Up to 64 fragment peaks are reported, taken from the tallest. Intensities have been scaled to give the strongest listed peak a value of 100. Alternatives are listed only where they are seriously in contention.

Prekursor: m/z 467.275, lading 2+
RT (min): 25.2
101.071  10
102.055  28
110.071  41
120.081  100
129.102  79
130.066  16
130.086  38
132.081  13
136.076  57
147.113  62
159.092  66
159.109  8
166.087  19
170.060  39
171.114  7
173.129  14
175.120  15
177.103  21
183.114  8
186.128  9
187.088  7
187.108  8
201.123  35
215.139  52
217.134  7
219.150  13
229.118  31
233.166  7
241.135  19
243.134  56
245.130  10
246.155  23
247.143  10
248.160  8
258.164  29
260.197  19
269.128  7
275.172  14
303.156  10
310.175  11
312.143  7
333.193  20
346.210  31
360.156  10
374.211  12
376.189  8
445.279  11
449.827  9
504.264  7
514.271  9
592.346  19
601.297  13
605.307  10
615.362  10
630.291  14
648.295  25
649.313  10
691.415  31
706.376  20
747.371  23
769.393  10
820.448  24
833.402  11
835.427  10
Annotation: 147.113 = y1+ +K | 275.172 = y2+ +Q | 346.210 = y3+ +A | 445.279 = y4+ +V | 592.346 = y5+ +F | 691.415 = y6+ +V | 243.134 = b2+ +IE | 129.102 = y1-H2O+ | 130.086 = y1-NH3+ | 215.139 = a2+ | 376.189 = int EVF | 101.071 = imm Q | 102.055 = imm E | 120.081 = imm F
Proposed sequence: IEVFVAQK, 0.99
Modified residues: none
Molecular formula: C44H72N10O12
Calculated monoisotopic mass: 932.5331 Da
Intensity explained: 39%
Bonds covered: 6 of 7
Neutral mass: 932.535 Da
Residues whose order the peaks leave open: I1-E2

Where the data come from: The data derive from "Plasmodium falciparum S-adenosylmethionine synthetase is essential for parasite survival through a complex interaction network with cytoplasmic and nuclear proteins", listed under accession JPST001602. Recorded for this sample: organism: Plasmodium falciparum; strain: NF54; extract: streptavidin pull-down of biotinylated proteins; method: nanoLC-MS/MS Orbitrap Exploris 480 DDA positive mode. Digestion enzyme: trypsin. How were the ions fragmented? By HCD.